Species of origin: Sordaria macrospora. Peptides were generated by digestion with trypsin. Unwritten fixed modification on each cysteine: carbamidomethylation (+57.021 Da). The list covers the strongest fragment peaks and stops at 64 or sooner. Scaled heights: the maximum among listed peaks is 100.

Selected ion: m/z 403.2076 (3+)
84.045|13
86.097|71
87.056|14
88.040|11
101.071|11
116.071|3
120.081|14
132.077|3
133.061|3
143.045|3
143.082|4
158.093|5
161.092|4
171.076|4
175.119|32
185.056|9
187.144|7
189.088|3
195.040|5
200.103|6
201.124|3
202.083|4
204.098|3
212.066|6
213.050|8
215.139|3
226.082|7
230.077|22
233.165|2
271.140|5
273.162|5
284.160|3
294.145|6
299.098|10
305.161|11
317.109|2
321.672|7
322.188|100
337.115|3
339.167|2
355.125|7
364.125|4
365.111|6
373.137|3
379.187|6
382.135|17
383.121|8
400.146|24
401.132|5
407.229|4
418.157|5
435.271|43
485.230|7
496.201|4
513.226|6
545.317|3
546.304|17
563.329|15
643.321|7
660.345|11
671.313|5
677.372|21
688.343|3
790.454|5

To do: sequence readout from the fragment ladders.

Given a precursor m/z of 403.2076 and a charge of 3+, the neutral mass equals 1206.601 Da.

The y series is read from the C-terminus and starts from water plus a proton (19.018):
y1 175.119: +156.101 = R
y2 322.188: +147.069 = F
y3 435.271: +113.083 = L/I
y4 563.329: +128.058 = Q
y5 677.372: +114.043 = N
y6 790.454: +113.082 = L/I
Last y ion to MH+: 417.15 = a stretch of undetermined residues

b series read N-terminus first; origin at a proton (1.007):
b2 230.077: +229.070 = possibly D + N (order not shown)
b3 317.109: +87.032 = S
b4 418.157: +101.048 = T

The steps fix {229.070}STLNQLFR, where a mass stands for residues that they leave open. Any L could be I.

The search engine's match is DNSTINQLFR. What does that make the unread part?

DN weighs 229.070, for the gap of 229.070.
The peptide's calculated mass is 1206.599 Da.

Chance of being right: 99%
Fragment ions:
322.188,y2
86.097,immonium L/I
435.271,y3
175.119,y1
400.146,b4-H2O
230.077,b2
677.372,y5
546.304,y4-NH3
563.329,y4
87.056,immonium N
120.081,immonium F
84.045,immonium Q-NH3
88.040,a1
305.161,y2-NH3
101.071,immonium Q
660.345,y5-NH3
299.098,b3-H2O
213.050,b2-NH3
187.144,int. TI-CO
513.226,b5-H2O
212.066,b2-H2O
401.132,b4-NH3
418.157,b4
790.454,y6
158.093,y1-NH3
202.083,a2
161.092,int. ST-CO
171.076,int. ST-H2O
545.317,y4-H2O
189.088,int. ST
215.139,int. TI
317.109,b3